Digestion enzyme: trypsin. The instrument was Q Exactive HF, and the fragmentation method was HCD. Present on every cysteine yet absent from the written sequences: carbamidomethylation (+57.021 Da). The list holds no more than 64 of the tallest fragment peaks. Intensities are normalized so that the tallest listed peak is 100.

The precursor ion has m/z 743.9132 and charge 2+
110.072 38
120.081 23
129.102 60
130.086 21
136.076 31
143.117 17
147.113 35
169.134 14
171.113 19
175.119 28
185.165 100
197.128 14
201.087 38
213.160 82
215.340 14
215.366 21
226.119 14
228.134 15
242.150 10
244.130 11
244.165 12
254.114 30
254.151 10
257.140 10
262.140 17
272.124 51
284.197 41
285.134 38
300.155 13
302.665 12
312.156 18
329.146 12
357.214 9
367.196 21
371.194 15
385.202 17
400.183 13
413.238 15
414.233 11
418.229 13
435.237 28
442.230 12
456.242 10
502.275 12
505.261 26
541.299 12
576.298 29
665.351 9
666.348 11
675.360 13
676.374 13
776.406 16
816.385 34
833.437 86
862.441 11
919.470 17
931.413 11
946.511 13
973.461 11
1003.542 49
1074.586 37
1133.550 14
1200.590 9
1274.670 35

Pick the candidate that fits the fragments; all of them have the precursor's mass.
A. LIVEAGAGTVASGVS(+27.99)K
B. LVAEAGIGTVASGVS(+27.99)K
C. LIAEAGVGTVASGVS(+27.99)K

(B)
Tally of matched b and y ions: 8 for A, 16 for B and 8 for C.

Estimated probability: 90%
Interpreted peaks:
y1-H2O: 129.102
y1-NH3: 130.086
int(VA-CO): 143.117
y1: 147.113
int(VA): 171.113
a2: 185.165
int(AE): 201.087
b2: 213.160
int(GIG): 228.134
int(AGI): 242.150
y2-H2O: 244.130
int(AEA-H2O): 254.114
y2: 262.140
int(AEA): 272.124
b3: 284.197
int(VAE): 300.155
int(AEAG): 329.146
int(VAEA): 371.194
b4: 413.238
y4: 418.229
y11 2+: 502.275
y5: 505.261
b6: 541.299
y6: 576.298
y7: 675.360
y9: 833.437
y10: 946.511
y11: 1003.542
y12: 1074.586
y14: 1274.670